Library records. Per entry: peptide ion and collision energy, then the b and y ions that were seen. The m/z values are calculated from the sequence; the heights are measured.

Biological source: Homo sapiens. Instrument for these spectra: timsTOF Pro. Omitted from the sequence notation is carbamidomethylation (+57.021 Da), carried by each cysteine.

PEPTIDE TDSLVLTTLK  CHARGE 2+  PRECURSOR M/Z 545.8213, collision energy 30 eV
217.082: 227 [b2];
260.197: 417 [y2];
304.114: 459 [b3];
361.245: 516 [y3];
417.198: 365 [b4];
462.292: 568 [y4];
516.266: 365 [b5];
575.376: 999 [y5];
629.350: 180 [b6];
674.445: 748 [y6];
730.398: 341 [b7];
787.529: 417 [y7];
874.561: 298 [y8];
989.588: 223 [y9]

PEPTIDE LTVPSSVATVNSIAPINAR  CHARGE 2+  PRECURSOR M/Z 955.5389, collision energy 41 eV
360.199: 672 [y3];
570.336: 951 [y5];
585.324: 730 [b6];
641.373: 884 [y6];
684.393: 999 [b7];
754.457: 692 [y7];
755.430: 605 [b8];
841.489: 423 [y8];
856.477: 692 [b9];
955.532: 941 [y9];
955.546: 596 [b10];
1054.600: 913 [y10];
1155.648: 346 [y11];
1226.685: 586 [y12];
1325.754: 86 [y13];
1499.818: 682 [y15]

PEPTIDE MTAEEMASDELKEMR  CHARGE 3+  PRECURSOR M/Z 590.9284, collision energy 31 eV
433.175: 363 [b4];
435.202: 500 [y3];
460.729: 999 [y7^2];
504.245: 284 [y8^2];
563.297: 324 [y4];
605.284: 806 [y10^2];
676.381: 517 [y5];
734.326: 749 [y12^2];
769.845: 494 [y13^2];
805.424: 647 [y6];
820.369: 340 [y14^2];
920.451: 142 [y7];
1007.483: 170 [y8];
1078.520: 295 [y9];
1209.560: 307 [y10]

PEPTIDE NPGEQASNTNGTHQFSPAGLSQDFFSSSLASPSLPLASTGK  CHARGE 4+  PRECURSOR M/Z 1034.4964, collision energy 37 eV
305.182: 491 [y3];
337.198: 718 [y7^2];
392.214: 447 [y4];
463.251: 381 [y5];
485.782: 386 [y10^2];
526.226: 430 [b5];
529.298: 657 [y11^2];
576.335: 508 [y6];
664.875: 486 [y14^2];
673.388: 342 [y7];
708.391: 497 [y15^2];
751.907: 469 [y16^2];
786.472: 260 [y8];
792.345: 436 [b15^2];
798.338: 210 [b8];
835.861: 999 [b16^2];
899.385: 287 [b9];
919.906: 574 [b18^2];
948.417: 364 [b19^2];
970.557: 364 [y10];
1004.959: 403 [b20^2];
1013.428: 292 [b10];
1020.518: 364 [y20^2];
1057.589: 640 [y11];
1128.626: 464 [y12];
1184.605: 298 [y24^2];
1243.552: 105 [b24^2];
1328.742: 116 [y14];
1447.634: 370 [b28^2];
1502.806: 464 [y16];
1583.211: 502 [b31^2]

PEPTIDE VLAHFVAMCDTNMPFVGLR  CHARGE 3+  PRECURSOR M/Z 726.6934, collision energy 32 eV
344.711: 755 [y6^2];
345.224: 546 [y3];
444.293: 597 [y4];
568.324: 474 [b5];
572.768: 158 [b10^2];
591.361: 560 [y5];
623.291: 546 [b11^2];
667.393: 489 [b6];
680.313: 769 [b12^2];
688.414: 999 [y6];
738.430: 431 [b7];
745.833: 589 [b13^2];
819.455: 410 [y7];
869.470: 496 [b8];
933.497: 338 [y8];
1029.501: 266 [b9];
1144.528: 374 [b10];
1149.572: 431 [y10]

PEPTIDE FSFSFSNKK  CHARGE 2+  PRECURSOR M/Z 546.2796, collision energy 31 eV
235.108: 138 [b2];
275.208: 311 [y2];
382.176: 270 [b3];
389.251: 301 [y3];
469.208: 97 [b4];
476.283: 953 [y4];
623.351: 606 [y5];
710.383: 974 [y6];
817.352: 357 [b7];
857.452: 999 [y7];
944.484: 617 [y8];
945.446: 377 [b8]

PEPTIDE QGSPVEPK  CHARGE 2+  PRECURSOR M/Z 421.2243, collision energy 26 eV
244.166: 532 [y2];
472.277: 156 [y4];
569.329: 517 [y5];
656.361: 999 [y6];
695.336: 281 [b7]

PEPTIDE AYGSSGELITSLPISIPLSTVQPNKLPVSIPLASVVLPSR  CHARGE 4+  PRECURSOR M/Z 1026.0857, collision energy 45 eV
519.819: 709 [y10^2];
523.215: 941 [b6];
571.356: 883 [y5];
652.257: 680 [b7];
757.457: 376 [y7];
828.494: 463 [y8];
878.425: 941 [b9];
1038.631: 999 [y10];
1476.758: 739 [b15]

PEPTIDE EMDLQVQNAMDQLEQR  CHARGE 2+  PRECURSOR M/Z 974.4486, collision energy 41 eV
303.178: 978 [y2];
376.117: 590 [b3];
432.220: 749 [y3];
489.201: 287 [b4];
545.304: 330 [y4];
617.260: 861 [b5];
673.363: 632 [y5];
716.328: 462 [b6];
788.390: 494 [y6];
844.387: 786 [b7];
919.430: 452 [y7];
958.430: 330 [b8];
990.467: 584 [y8];
1029.467: 399 [b9];
1104.510: 999 [y9];
1160.507: 484 [b10];
1232.569: 617 [y10];
1331.637: 165 [y11];
1459.696: 298 [y12]

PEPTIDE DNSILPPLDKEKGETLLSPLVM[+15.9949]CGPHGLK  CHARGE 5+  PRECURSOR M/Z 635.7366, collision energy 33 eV
230.077: 664 [b2];
260.197: 558 [y2];
317.109: 517 [b3];
317.218: 523 [y3];
430.193: 823 [b4];
454.277: 482 [y4];
458.212: 482 [y8^2];
507.747: 711 [y9^2];
543.277: 417 [b5];
547.298: 417 [b10^2];
551.330: 681 [y5];
564.289: 564 [y10^2];
608.352: 823 [y6];
612.815: 611 [y11^2];
640.330: 300 [b6];
656.331: 476 [y12^2];
712.873: 635 [y13^2];
768.382: 694 [y7];
769.415: 317 [y14^2];
819.423: 335 [b15^2];
875.965: 770 [b16^2];
884.460: 165 [y16^2];
915.418: 999 [y8];
977.018: 400 [y18^2];
1014.486: 758 [y9];
1093.589: 341 [b10];
1224.623: 159 [y11];
1312.669: 217 [b24^2]

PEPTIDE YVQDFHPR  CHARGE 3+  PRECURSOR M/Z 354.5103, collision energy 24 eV
272.172: 695 [y2];
409.231: 999 [y3];
556.299: 599 [y4];
671.326: 712 [y5];
799.385: 860 [y6]

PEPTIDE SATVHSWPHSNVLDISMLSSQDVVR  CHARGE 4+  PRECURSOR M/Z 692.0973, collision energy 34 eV
488.283: 394 [y4];
583.283: 798 [b6];
652.313: 710 [b12^2];
703.373: 96 [y6];
708.855: 552 [b13^2];
766.368: 762 [b14^2];
781.416: 263 [y14^2];
790.405: 850 [y7];
838.438: 815 [y15^2];
866.426: 999 [b16^2];
903.489: 614 [y8];
1034.530: 79 [y9]

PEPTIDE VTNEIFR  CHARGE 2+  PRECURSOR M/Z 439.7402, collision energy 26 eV
322.187: 559 [y2];
435.271: 80 [y3];
444.209: 426 [b4];
564.314: 573 [y4];
678.357: 999 [y5];
779.405: 500 [y6]